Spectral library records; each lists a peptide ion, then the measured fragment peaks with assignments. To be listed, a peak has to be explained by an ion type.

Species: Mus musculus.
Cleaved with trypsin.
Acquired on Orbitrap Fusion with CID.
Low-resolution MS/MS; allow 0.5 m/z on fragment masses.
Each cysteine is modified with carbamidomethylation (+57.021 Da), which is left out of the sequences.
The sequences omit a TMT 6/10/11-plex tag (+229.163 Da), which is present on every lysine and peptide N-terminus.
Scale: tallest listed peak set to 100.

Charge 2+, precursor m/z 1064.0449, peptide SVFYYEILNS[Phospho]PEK
376.3 3 y1
563.4 1 b3
602.6 26 y3
671.4 2 y4-H3PO4
785.5 4 y5-H3PO4
786.5 2 y5-H3PO4+i
889.5 2 b5
1011.5 2 y7-H3PO4
1012.6 2 y7-H3PO4+i
1015.4 100 p-H3PO4^2
1018.5 4 b6
1019.6 3 b6+i
1131.6 3 b7
1244.6 2 b8
1358.9 3 b9
1359.9 4 b9+i
1427.8 6 b10-H3PO4
Probability: 0.99

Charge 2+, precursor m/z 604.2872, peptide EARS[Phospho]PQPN
230.1 9 y2
440.9 3 b6-H3PO4^2
455.2 7 y4
489.7 40 b7-H3PO4^2 or b6^2
555.3 100 p-H3PO4^2
586.3 5 b3
655.4 26 b4-H3PO4
656.3 2 b4-H3PO4+i
753.3 2 b4
978.5 5 b6
979.5 1 b6+i
Probability: 0.95